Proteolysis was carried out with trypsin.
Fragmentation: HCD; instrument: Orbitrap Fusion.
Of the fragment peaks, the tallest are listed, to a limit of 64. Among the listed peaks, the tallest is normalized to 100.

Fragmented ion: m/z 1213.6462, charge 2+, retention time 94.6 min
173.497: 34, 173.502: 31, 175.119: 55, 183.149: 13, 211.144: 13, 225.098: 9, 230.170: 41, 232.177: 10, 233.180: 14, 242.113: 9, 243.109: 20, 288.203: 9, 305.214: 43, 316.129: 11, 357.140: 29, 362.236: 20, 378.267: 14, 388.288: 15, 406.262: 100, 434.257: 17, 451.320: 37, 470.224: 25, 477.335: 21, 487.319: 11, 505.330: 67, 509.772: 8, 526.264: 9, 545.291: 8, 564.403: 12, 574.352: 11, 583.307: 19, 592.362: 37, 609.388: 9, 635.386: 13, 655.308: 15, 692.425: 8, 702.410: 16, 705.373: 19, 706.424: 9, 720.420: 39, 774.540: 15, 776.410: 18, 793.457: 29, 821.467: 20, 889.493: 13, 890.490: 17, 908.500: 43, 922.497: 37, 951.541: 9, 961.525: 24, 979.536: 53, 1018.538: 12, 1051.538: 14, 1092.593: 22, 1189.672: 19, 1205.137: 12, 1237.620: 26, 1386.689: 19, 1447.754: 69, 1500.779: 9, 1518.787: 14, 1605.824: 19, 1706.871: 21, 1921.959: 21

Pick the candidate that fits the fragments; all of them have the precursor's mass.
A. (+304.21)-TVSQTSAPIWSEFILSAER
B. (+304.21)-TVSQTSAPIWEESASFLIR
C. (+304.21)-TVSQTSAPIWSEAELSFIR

B. The matched b and y ions number 17 for A, 21 for B and 19 for C.

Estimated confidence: 0.99
Interpreted peaks: 175.12 (y1); 288.20 (y2); 635.39 (y5); 706.42 (y6); 793.46 (y7); 922.50 (y8); 1051.54 (y9); 1237.62 (y10); 1447.75 (y12); 1518.79 (y13); 1605.82 (y14); 1706.87 (y15); 1921.96 (y17); 406.26 (b1); 505.33 (b2); 592.36 (b3); 720.42 (b4); 821.47 (b5); 908.50 (b6); 979.54 (b7); 1189.67 (b9); 1500.78 (y13-H2O); 487.32 (b2-H2O); 574.35 (b3-H2O); 702.41 (b4-H2O); 890.49 (b6-H2O); 961.53 (b7-H2O); 378.27 (a1); 477.34 (a2); 692.43 (a4); 951.54 (a7); 1205.14 (precursor-NH3^2+); 183.15 (PI-CO internal); 211.14 (PI internal); 316.13 (WE internal); 526.26 (PIWE internal); 655.31 (PIWEE internal); 305.21 (intact tag)